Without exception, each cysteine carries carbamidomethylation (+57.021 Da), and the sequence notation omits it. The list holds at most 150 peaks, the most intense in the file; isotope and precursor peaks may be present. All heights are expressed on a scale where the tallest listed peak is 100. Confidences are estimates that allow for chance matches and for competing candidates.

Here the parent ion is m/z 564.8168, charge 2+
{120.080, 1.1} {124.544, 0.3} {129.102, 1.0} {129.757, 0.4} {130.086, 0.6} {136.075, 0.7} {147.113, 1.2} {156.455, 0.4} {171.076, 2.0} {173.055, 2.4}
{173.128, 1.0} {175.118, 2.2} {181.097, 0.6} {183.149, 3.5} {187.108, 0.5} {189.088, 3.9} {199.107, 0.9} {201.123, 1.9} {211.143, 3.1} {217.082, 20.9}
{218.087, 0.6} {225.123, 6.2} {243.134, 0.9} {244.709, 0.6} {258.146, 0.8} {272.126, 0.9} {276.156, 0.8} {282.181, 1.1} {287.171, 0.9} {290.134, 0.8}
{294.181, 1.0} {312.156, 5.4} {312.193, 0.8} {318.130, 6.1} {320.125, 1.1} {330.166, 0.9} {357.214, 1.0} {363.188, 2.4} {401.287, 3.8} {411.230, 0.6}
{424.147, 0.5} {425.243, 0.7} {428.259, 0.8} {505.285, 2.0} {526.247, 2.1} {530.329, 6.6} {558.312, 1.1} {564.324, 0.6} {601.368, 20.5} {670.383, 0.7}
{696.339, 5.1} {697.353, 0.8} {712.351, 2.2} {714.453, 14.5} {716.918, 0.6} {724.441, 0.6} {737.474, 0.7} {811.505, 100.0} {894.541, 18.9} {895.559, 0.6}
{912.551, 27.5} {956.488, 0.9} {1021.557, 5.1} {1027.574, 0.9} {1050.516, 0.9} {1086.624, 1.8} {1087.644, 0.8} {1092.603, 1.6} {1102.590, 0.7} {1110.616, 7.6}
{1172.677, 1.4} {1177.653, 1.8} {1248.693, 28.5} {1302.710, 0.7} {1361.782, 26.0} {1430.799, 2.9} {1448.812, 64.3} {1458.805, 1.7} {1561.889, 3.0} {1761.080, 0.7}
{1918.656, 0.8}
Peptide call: TDTPLAELLR [99%]
Modifications: none
Molecular formula: C49H85N13O17
Calculated monoisotopic mass: 1127.6186 Da
Error: +0.4 ppm
Cleavages seen: 8 of 9
Source protein: Conserved oligomeric Golgi complex subunit 7 (LOC113492313, A0A7E5VBA7)
Position in protein: 270-279
Organism: Trichoplusia ni
Residues the ladder does not order: none
Assignments: y7+ at 811.505 | y8+ at 912.551 | b2+ at 217.082 | y5+ at 601.368 | y8-H2O+ at 894.541 | y6+ at 714.453 | y4+ at 530.329 | EL-H2O internal at 225.123 | b3+ at 318.130 | a2+ at 189.088 | y3+ at 401.287 | PL-CO internal at 183.149 | PL internal at 211.143 | y1+ at 175.118 | y9-H2O++ at 505.285 | PLA internal at 282.181 | TPL-H2O internal at 294.181 | EL internal at 243.134 | y9+ at 1027.574 | TP internal at 199.107 | a3+ at 290.134 | TPL internal at 312.193 | b2+ isotope at 218.087 | TP-H2O internal at 181.097

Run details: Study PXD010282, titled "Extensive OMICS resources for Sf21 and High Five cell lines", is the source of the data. The study's record names Spodoptera frugiperda and Trichoplusia ni. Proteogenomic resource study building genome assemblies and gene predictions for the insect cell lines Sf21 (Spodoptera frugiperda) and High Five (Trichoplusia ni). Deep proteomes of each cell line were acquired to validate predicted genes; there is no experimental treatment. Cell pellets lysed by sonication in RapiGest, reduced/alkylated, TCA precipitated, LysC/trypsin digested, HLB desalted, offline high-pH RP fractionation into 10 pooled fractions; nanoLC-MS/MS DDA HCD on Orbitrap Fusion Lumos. Experimental condition: strain: High Five; material: cells; extract: tryptic peptides, high pH reversed-phase prefractionated; method: MaxQuant Andromeda peak list, HCD FTMS. Digestion enzyme: trypsin. Fragments with a clear isotope pattern were recalculated as singly charged ions.